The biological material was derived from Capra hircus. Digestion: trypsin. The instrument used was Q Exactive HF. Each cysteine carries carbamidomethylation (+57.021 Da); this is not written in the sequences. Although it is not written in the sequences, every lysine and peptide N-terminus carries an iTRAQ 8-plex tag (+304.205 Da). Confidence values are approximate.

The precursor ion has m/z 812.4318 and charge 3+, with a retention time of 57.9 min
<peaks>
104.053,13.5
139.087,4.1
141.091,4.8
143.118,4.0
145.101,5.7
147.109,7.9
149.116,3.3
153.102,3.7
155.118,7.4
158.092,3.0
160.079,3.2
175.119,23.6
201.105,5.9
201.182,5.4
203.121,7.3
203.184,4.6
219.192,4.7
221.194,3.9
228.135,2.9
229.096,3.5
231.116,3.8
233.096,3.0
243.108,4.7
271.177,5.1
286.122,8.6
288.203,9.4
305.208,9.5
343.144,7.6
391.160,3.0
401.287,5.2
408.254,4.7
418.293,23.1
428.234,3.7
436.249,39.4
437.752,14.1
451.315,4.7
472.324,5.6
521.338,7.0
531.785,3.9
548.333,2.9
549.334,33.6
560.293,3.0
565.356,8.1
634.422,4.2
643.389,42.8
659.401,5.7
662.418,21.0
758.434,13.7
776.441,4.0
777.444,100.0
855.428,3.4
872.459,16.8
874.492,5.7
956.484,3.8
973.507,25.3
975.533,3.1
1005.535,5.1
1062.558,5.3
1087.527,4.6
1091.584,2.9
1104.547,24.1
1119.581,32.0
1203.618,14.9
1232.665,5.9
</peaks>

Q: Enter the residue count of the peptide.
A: Peptide length = 20 residues.

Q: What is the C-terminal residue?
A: R, arginine.

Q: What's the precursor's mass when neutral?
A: The expression (m/z − 1.00728) × 3 evaluates to 2434.274 Da.

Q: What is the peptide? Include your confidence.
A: MLLDPMGGIVMTNDGNAILR - high, 99%

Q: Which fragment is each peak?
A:
* 104.053 = immonium M
* 158.092 = y(1)-NH3
* 175.119 = y(1)
* 203.121 = int. VM-CO
* 228.135 = int. GGI
* 231.116 = int. VM
* 233.096 = int. MT
* 243.108 = int. GNA
* 271.177 = y(2)-NH3
* 286.122 = int. PMG
* 288.203 = y(2)
* 343.144 = int. PMGG
* 401.287 = y(3)
* 408.254 = a(1)
* 436.249 = b(1)
* 472.324 = y(4)
* 521.338 = a(2)
* 549.334 = b(2)
* 634.422 = a(3)
* 643.389 = y(6)
* 662.418 = b(3)
* 777.444 = b(4)
* 855.428 = y(8)-NH3
* 872.459 = y(8)
* 874.492 = b(5)
* 956.484 = y(9)-NH3
* 973.507 = y(9)
* 1005.535 = b(6)
* 1062.558 = b(7)
* 1087.527 = y(10)-NH3
* 1091.584 = a(8)
* 1104.547 = y(10)
* 1119.581 = b(8)
* 1203.618 = y(11)
* 1232.665 = b(9)

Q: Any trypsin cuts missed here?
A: Missed cleavages: none.

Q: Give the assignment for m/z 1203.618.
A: You are looking at y(11) at m/z 1203.618, which corresponds to the last 11 residues (VMTNDGNAILR), charge 1+.